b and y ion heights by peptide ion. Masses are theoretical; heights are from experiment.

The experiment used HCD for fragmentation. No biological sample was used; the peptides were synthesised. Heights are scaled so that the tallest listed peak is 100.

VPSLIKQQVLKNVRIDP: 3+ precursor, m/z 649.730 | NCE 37
116.071	53	y1
197.128	33	b2
284.160	20	b3
397.245	12	b4
421.248	15	y7++
599.351	25	y5
713.394	65	y6
719.430	100	y12++
775.972	48	y13++
832.515	31	y14++
841.489	77	y7
876.031	83	y15++
924.557	30	y16++
954.573	74	y8
1053.641	36	y9
1181.700	27	y10
1309.759	34	y11

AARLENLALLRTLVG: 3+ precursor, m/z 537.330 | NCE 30
143.081	1	b2
175.108	18	y2
299.183	2	b3
328.180	9	b6++
384.722	21	b7++
386.258	2	y7++
389.239	1	y4
420.240	8	b8++
476.782	1	b9++
541.309	10	b5
545.341	16	y5
611.375	11	b11++
655.352	68	b6
658.425	48	y6
661.899	43	b12++
718.441	100	b13++
767.975	13	b14++
768.436	39	b7
771.509	88	y7
839.473	32	b8
842.546	32	y8
952.557	5	b9

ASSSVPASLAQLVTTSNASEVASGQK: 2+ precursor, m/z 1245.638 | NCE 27
147.113	2	y1
159.076	2	b2
246.108	1	b3
275.171	2	y2
332.193	9	y3
333.140	7	b4
419.225	23	y4
432.209	20	b5
490.262	27	y5
589.330	13	y6
600.299	3	b7
687.331	5	b8
718.373	7	y7
746.386	2	y15++
800.415	7	b9
805.405	13	y8
871.452	6	b10
876.442	11	y9
981.511	8	y20++
990.485	16	y10
999.511	8	b11
1030.037	100	y21++
1077.517	38	y11
1079.571	6	y22++
1112.595	12	b12
1166.603	2	y24++
1178.565	27	y12
1211.663	8	b13
1279.612	87	y13
1378.681	53	y14
1413.758	3	b15
1491.765	30	y15
1614.833	5	b17
1619.823	18	y16
1685.870	3	b18
1690.861	24	y17
1803.945	5	y18
1890.977	7	y19

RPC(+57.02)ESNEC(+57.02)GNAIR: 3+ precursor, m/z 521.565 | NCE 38
175.119	31	y1
207.600	5	b3++
254.161	25	b2
272.121	1	b4++
288.203	13	y2
315.637	2	b5++
345.671	3	y6++
359.240	22	y3
372.658	1	b6++
414.192	17	b3
437.180	7	b7++
473.283	20	y4
530.305	100	y5
543.234	29	b4
630.266	18	b5
690.335	51	y6
744.309	42	b6
819.378	11	y7
873.352	22	b7
933.421	2	y8
1033.383	1	b8
1090.404	1	b9

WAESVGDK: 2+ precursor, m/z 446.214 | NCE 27
147.113	16	y1
253.134	2	y5++
258.124	25	b2
262.140	7	y2
319.161	17	y3
387.166	3	b3
418.230	13	y4
505.262	35	y5
634.304	84	y6
705.341	100	y7

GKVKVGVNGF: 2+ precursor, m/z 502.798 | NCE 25
166.086	48	y1
186.124	98	b2
223.108	46	y2
285.192	34	b3
334.726	2	b7++
337.151	27	y3
391.748	24	b8++
413.287	16	b4
420.259	31	b9++
474.287	7	y9++
493.241	15	y5
512.355	26	b5
569.377	6	b6
592.309	18	y6
668.445	34	b7
720.404	48	y7
782.488	28	b8
819.472	100	y8
839.510	18	b9

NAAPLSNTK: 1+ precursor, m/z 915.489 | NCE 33
147.113	2	y1
186.087	14	b2
248.160	6	y2
257.124	14	b3
354.177	5	b4
362.203	13	y3
449.235	34	y4
467.261	2	b5
554.293	3	b6
562.320	5	y5
659.372	100	y6
668.336	1	b7
730.409	20	y7
769.384	1	b8
801.446	4	y8

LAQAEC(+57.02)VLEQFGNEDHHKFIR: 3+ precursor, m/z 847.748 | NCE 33
175.119	90	y1
185.128	46	b2
288.203	22	y2
313.187	70	b3
384.224	20	b4
419.246	27	y6++
435.271	64	y3
563.366	76	y4
700.425	36	y5
764.376	19	y12++
828.898	58	y13++
837.484	100	y6
885.440	70	y14++
885.450	70	b8
952.511	41	y7
1014.989	53	y16++
1079.510	59	y17++
1115.029	44	y18++
1195.597	21	y9
1252.618	52	y10
1399.687	55	y11
1656.788	26	y13
1769.872	25	y14

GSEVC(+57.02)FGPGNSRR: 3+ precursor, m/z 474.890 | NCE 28
145.061	7	b2
175.119	2	y1
274.103	10	b3
343.688	5	y6++
372.199	21	y7++
373.172	2	b4
445.733	33	y8++
525.749	100	y9++
533.202	1	b5
575.283	69	y10++
639.804	38	y11++
743.391	1	y7

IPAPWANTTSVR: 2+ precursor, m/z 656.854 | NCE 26
175.119	8	y1
211.144	12	b2
282.181	17	b3
516.267	100	y9++
551.786	19	y10++
600.312	57	y11++
748.395	15	y7
1031.527	54	y9
1102.564	23	y10

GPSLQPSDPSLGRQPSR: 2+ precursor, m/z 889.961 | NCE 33
155.081	3	b2
175.119	6	y1
242.114	10	b3
355.198	7	b4
359.204	6	y3
483.256	21	b5
487.262	5	y4
499.281	100	y9++
580.309	1	b6
643.363	1	y5
648.836	8	y12++
667.341	1	b7
700.385	1	y6
712.866	2	y13++
769.408	2	y14++
782.368	39	b8
812.924	2	y15++
861.450	1	y16++
997.554	90	y9
1112.581	1	y10
1199.613	1	y11
1292.659	1	b13
1296.666	7	y12
1420.718	1	b14
1604.803	1	b16
1624.840	1	y15

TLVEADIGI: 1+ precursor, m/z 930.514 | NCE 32
132.102	5	y1
215.139	100	b2
302.207	9	y3
314.207	46	b3
443.250	36	b4
514.287	17	b5
629.314	42	b6

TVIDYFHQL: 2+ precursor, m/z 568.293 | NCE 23
132.102	1	y1
201.123	52	b2
260.160	1	y2
314.207	6	b3
397.219	6	y3
429.234	4	b4
468.235	14	y7++
502.745	1	b8++
517.769	1	y8++
544.288	7	y4
592.298	1	b5
707.351	12	y5
822.378	36	y6
876.425	1	b7
935.462	100	y7
1004.484	1	b8
1034.531	1	y8